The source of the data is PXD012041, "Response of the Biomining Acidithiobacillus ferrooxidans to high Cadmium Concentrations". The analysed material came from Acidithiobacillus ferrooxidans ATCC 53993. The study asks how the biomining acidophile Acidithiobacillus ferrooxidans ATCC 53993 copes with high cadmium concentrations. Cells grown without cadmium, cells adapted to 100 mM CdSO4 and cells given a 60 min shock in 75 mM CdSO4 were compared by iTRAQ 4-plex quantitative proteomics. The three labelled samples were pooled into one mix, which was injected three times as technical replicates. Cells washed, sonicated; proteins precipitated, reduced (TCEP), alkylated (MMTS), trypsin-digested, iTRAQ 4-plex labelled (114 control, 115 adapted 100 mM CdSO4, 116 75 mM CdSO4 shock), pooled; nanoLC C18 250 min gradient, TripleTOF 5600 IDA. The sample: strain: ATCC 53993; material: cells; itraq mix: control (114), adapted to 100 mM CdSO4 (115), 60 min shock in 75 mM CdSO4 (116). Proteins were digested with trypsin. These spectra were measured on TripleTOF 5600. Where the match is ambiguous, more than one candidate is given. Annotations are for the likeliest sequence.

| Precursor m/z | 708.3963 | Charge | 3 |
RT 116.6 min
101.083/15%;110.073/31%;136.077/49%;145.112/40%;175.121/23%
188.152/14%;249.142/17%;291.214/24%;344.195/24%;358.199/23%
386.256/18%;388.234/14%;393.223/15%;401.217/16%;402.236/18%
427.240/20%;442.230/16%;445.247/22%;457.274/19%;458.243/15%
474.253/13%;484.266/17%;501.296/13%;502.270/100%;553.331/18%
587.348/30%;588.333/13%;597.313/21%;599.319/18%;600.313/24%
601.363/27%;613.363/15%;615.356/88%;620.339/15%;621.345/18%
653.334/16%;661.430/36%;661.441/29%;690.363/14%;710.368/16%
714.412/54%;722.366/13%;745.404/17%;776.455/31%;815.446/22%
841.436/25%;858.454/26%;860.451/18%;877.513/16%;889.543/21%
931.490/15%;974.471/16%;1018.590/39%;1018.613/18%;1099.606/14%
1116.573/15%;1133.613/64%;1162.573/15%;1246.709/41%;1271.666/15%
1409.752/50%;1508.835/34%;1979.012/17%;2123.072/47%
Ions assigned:
136.077  imm(Y)
175.121  y1
188.152  a1
427.240  b3-H2O
445.247  b3
484.266  b4-H2O
501.296  y7-NH3^2
502.270  b4
615.356  b5
661.441  y4
714.412  b6
776.455  y5
860.451  b7-NH3
889.543  y6
1018.613  y7
1116.573  y8-NH3
1133.613  y8
1246.709  y9
1409.752  y10
1508.835  y11
Ranked matches:
  [iTRAQ4plex]-AQTGIVYIDEIDK[iTRAQ4plex]ITR (confidence 99%)
Calculated monoisotopic mass: 2122.1878 Da | Intensity explained: 45% | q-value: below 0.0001 | Source protein: ATP-dependent Clp protease ATP-binding subunit ClpX (clpX, B5EQ29) | Observed mass: 2122.167 Da